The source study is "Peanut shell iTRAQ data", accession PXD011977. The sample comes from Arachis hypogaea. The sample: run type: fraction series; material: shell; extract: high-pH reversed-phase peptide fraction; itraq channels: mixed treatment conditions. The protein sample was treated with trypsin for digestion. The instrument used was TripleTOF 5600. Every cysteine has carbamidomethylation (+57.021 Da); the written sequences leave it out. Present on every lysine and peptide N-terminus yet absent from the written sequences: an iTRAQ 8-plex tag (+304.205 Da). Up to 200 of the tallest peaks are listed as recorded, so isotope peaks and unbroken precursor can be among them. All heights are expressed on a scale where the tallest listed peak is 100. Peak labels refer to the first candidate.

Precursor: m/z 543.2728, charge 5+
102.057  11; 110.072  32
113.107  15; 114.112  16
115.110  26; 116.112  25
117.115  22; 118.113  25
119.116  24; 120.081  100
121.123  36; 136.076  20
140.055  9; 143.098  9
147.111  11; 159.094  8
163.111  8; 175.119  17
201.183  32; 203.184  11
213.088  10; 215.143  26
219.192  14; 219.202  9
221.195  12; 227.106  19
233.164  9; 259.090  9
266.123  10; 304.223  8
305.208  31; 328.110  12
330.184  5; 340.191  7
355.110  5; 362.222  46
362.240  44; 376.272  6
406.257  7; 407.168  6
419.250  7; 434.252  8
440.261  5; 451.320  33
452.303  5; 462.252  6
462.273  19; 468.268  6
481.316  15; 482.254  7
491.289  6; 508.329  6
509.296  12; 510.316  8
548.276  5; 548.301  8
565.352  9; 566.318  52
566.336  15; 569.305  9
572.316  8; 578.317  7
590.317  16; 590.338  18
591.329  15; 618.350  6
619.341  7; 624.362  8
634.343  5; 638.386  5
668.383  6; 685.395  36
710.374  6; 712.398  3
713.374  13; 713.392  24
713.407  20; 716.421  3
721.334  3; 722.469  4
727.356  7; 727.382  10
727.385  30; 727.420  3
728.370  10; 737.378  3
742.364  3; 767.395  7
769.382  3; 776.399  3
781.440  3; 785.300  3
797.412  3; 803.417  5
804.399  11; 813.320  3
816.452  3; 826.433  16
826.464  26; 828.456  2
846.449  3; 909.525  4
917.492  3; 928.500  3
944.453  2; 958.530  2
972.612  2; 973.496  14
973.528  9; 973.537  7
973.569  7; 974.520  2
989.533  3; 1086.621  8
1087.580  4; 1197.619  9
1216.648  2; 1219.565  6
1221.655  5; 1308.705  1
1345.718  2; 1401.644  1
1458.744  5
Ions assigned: 175.119 y1 +R | 462.273 y4 +SSI | 590.317 y5 +Q | 727.385 y6 +H | 973.528 y8 +FV | 1086.621 y9 +L | 1458.744 y13 | 362.240 b1 +G | 509.296 b2 +F | 566.318 b3 +G | 713.392 b4 +F | 826.464 b5 +I | 572.316 y5-18 | 1197.619 y10-18 | 491.289 b2-18 | 909.525 b6-18 | 481.316 a2 | 685.395 a4 | 110.072 immonium H | 113.107 reporter ion | 114.112 reporter ion | 115.110 reporter ion | 116.112 reporter ion | 117.115 reporter ion | 118.113 reporter ion | 119.116 reporter ion | 121.123 reporter ion
Rank 1: GFGFITPDDGGEELFVHQSSIR
How sure: confident
Chemical formula: C115[13C]7H182N31[15N]O38
Mass error: -8.2 ppm
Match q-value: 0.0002
Species: Arachis hypogaea
Stretches of unproven order: T6-D9, G10-E13, F15-V16, S19-I21